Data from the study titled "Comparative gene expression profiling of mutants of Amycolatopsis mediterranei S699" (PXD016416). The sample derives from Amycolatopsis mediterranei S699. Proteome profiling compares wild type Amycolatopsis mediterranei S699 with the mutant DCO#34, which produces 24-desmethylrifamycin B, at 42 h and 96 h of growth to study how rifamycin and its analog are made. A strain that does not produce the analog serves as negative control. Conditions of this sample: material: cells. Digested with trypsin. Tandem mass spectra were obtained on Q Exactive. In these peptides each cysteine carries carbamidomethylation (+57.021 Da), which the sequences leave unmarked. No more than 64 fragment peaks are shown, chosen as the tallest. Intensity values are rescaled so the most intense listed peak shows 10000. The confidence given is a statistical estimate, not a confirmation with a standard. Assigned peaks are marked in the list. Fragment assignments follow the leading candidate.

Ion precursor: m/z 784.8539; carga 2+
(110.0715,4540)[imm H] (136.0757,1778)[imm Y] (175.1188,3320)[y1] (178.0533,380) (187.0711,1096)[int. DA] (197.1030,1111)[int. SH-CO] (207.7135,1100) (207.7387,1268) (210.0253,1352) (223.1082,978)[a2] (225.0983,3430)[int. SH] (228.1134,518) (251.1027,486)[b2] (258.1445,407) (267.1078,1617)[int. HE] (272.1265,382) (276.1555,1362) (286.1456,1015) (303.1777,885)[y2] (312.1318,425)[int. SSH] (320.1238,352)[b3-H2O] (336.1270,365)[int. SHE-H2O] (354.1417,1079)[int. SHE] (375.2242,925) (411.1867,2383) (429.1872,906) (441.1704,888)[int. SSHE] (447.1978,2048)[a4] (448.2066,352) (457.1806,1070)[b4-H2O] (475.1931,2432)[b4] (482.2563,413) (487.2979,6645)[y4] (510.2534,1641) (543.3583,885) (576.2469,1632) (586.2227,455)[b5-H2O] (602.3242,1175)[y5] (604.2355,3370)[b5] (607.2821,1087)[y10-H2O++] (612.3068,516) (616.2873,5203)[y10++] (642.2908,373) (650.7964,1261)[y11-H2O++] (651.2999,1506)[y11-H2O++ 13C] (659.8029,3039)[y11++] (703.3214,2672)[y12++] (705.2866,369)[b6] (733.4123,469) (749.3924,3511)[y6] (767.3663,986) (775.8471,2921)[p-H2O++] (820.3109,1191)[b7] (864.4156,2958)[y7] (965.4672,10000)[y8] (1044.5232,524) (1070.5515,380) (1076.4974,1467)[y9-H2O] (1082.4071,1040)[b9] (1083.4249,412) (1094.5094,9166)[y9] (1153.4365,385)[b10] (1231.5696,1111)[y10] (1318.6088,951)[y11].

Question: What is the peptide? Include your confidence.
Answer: YSSHETDFDALQR [99%]

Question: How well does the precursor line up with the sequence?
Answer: Using the theoretical m/z of 784.8524, one obtains an error of +1.9 ppm.

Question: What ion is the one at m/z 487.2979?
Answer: Peak m/z 487.2979 -> y4: the last 4 residues (ALQR), charge 1+.

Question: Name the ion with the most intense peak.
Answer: m/z 965.4672 = y8; the last 8 residues (TDFDALQR), charge 1+.